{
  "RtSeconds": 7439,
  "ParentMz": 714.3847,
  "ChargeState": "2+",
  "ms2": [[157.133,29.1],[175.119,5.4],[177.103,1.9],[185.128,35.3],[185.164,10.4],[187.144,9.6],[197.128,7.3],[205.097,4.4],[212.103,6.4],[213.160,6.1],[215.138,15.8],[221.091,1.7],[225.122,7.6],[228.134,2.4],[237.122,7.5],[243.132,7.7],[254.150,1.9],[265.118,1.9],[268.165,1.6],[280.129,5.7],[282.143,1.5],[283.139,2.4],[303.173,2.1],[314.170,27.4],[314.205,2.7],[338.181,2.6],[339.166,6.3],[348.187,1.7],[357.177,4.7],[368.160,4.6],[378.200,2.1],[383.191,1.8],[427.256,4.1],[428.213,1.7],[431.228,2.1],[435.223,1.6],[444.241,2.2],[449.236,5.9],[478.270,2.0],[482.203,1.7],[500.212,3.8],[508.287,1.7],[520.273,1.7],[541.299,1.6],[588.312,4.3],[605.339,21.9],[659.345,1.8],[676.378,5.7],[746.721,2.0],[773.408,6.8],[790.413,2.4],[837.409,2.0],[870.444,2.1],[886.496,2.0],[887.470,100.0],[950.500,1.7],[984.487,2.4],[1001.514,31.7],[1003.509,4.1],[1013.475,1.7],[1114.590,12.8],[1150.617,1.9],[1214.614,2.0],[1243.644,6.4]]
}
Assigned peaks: 175.119 [y1+]; 338.181 [y2+]; 508.287 [y4+]; 605.339 [y5+]; 676.378 [y6+]; 790.413 [y7+]; 887.470 [y8+]; 444.241 [y8++]; 1001.514 [y9+]; 1114.590 [y10+]; 1243.644 [y11+]; 185.128 [b2+]; 314.170 [b3+]; 427.256 [b4+]; 541.299 [b5+]; 588.312 [y5-NH3+]; 659.345 [y6-NH3+]; 870.444 [y8-NH3+]; 984.487 [y9-NH3+]; 157.133 [a2+]; 212.103 [internal NP]; 215.138 [internal IE-CO]; 225.122 [internal IE-H2O]; 228.134 [internal LN]; 243.132 [internal IE]; 268.165 [internal PGL]; 283.139 [internal PNA]; 339.166 [internal ELN-H2O]; 357.177 [internal ELN]; 431.228 [internal PGLY]
Top candidate: AIELNPNAPGLYR (prob. 99%)
Elemental formula: C64H102N18O19
Calculated mass: 1426.7569 Da
Mass error: -1.4 ppm
Matched intensity: 75%
Bond coverage: 10 of 12
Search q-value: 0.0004
Neutral mass: 1426.755 Da
Order not shown by the fragments: A1-I2, G10-L11

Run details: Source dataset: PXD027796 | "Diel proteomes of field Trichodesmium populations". Recorded for this sample: organism: Trichodesmium; material: colonies of mixed morphology; setting: open ocean surface, subtropical Atlantic; extract: SDS protein extract, tryptic digest. Enzymatic digestion was performed using trypsin. Which instrument? Q Exactive HF.